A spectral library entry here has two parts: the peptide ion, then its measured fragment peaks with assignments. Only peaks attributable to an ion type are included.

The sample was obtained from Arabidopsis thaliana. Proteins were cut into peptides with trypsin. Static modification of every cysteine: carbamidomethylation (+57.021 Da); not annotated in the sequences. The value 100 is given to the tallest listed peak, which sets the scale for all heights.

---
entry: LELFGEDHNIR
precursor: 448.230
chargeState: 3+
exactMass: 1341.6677
mzs: [175.118, 177.102, 205.096, 215.138, 243.133, 270.153, 288.203, 402.243, 420.700, 485.227, 494.236, 539.303, 550.778, 606.291, 606.796, 654.331, 783.372, 840.395, 987.459]
intensities: [37, 6, 11, 100, 47, 8, 8, 18, 50, 11, 68, 36, 28, 9, 12, 30, 10, 68, 27]
ann: ["y1", "FG-CO internal", "FG internal", "a2", "b2", "y4 2+", "y2", "y3", "y7 2+", "y8-H2O 2+", "y8 2+", "y4", "y9 2+", "y10-H2O 2+", "y10-H2O 2+ 13C", "y5", "y6", "y7", "y8"]
Assignment confidence: 99%

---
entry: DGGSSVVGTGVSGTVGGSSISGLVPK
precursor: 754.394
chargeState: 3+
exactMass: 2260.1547
mzs: [147.112, 183.113, 185.165, 197.127, 201.123, 213.159, 226.154, 230.077, 244.165, 299.100, 317.108, 343.234, 386.130, 475.212, 485.199, 503.212, 584.272, 600.368, 602.280, 713.455, 742.335, 800.496, 817.379, 887.516, 944.529, 1001.560, 1100.619, 1143.533]
intensities: [12, 10, 9, 9, 24, 11, 15, 15, 100, 9, 10, 16, 13, 8, 41, 16, 15, 25, 16, 9, 9, 9, 8, 11, 19, 73, 9, 10]
ann: ["y1", "TV-H2O internal", "LV-CO internal", "VP internal", "TV internal", "LV internal", "y2-H2O", "b3", "y2", "b4-H2O", "b4", "y3", "b5-H2O", "a6", "b6-H2O", "b6", "b7-H2O", "y6", "b7", "y7", "b9-H2O", "y8", "b10", "y9", "y10", "y11", "y12", "b14-H2O"]
Assignment confidence: 99%

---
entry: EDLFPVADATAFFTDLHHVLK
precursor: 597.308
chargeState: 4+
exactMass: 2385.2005
mzs: [147.112, 173.091, 187.070, 245.076, 260.196, 358.161, 383.194, 477.236, 487.212, 496.322, 505.228, 555.306, 602.284, 628.840, 633.381, 655.361, 664.358, 714.883, 750.409, 834.421, 843.433, 962.529, 1109.603, 1256.679]
intensities: [23, 47, 43, 60, 50, 46, 53, 30, 35, 63, 69, 75, 100, 71, 32, 38, 84, 45, 52, 63, 92, 79, 58, 44]
ann: ["y1", "AT internal", "AD internal", "b2", "y2", "b3", "PVAD internal", "a4", "b4-H2O", "y4", "b4", "y9 2+", "b5", "y10 2+", "y5", "y11-H2O 2+", "y11 2+", "y12 2+", "y13 2+", "y15-H2O 2+", "y15 2+", "y8", "y9", "y10"]
Assignment confidence: 99%